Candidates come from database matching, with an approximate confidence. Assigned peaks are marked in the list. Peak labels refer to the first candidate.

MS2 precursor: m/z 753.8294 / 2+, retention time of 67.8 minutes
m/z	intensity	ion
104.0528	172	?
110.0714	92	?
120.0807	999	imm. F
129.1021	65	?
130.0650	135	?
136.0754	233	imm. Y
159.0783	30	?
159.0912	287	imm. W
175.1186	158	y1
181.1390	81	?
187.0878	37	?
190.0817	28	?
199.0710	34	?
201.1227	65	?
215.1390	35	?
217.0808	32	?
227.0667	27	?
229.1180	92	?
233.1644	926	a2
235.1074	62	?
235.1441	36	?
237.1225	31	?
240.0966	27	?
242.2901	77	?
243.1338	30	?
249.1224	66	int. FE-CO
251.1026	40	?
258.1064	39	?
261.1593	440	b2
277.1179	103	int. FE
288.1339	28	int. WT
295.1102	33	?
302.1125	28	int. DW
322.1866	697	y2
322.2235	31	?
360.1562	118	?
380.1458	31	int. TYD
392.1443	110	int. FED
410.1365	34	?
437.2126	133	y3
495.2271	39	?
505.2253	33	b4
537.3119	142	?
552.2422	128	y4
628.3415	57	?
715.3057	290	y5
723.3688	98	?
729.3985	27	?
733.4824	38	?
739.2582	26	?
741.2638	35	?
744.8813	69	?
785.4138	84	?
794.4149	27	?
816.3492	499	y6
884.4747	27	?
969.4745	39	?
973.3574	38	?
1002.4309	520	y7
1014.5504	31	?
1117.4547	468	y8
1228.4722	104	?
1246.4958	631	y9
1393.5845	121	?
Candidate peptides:
1) LFEDWTYDDFR | 0.99
Elemental formula: C71H91N15O22
Mass error: -1.4 ppm
Backbone bonds with an ion: 9 of 10
Source protein: Chitinase domain-containing protein 1 (CHID1, Q9BWS9)
Location: 151-161
Species: Homo sapiens
Residues the ladder does not order: L1-F2

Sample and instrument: Organism(s): Homo sapiens. Sample details: strain: HCA2-hTert; material: primary fibroblasts; genotype: ATG7 knockout; treatment: heavy SILAC labeling (13C6 Arg, 13C6 Lys); time: 2 days of labeling; medium: SILAC MEM with 15% dialyzed FBS; setting: confluent quiescent culture. The method of fragmentation was HCD.